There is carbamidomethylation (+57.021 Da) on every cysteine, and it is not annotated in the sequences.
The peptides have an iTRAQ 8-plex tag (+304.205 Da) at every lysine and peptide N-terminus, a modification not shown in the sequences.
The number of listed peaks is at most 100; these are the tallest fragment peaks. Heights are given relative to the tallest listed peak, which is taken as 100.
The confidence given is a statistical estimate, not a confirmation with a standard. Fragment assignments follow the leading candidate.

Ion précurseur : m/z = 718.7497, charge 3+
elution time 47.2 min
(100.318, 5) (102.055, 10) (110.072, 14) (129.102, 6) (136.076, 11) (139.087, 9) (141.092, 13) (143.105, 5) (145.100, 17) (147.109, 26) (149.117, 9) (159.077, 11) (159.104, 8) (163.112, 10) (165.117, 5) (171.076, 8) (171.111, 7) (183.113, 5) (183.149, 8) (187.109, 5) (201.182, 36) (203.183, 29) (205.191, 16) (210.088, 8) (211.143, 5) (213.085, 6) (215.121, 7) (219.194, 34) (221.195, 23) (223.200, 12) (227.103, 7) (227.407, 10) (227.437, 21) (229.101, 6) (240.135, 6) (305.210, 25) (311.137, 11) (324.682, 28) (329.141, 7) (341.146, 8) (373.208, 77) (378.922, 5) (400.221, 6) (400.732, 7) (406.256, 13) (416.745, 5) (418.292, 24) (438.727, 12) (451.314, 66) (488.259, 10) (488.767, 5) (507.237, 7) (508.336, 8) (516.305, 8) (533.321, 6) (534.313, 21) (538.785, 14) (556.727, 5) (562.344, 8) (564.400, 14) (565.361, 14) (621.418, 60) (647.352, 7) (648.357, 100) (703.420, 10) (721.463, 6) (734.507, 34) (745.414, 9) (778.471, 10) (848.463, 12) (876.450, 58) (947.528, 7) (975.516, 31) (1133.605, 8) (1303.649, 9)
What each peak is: y(1) +K at 451.314; y(2) +L at 564.400; y(3) +G at 621.418; y(4) +L at 734.507; b(1) +T at 406.256; b(2) +Q at 534.313; b(3) +N at 648.357; b(4) +P at 745.414; b(5) +M at 876.450; b(6) +V at 975.516; b(2)-H2O at 516.305; b(10)-H2O at 1303.649; a(6) at 947.528; whole tag at 305.210
Proposed sequence: TQNPMVTGTSVLGLK
Assignment confidence: 99%
Modifications: only the fixed ones
Chemical formula: C80[13C]14H164N24[15N]2O28S
Precursor mass error: -3.1 ppm
Cleavages seen: 10 of 14
Protein match: Proteasome subunit beta (PSMB4, A0A452FAZ1)
Protein positions: 46-60
Measured neutral mass: 2153.227 Da

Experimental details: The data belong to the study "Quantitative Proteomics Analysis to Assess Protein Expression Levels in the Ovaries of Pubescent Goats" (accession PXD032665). Sample: Capra hircus. Recorded for this sample: strain: Anhui white goat; material: ovary; itraq mix: prepubertal and pubertal ovaries. Proteolysis: trypsin. Acquisition was done on Q Exactive HF.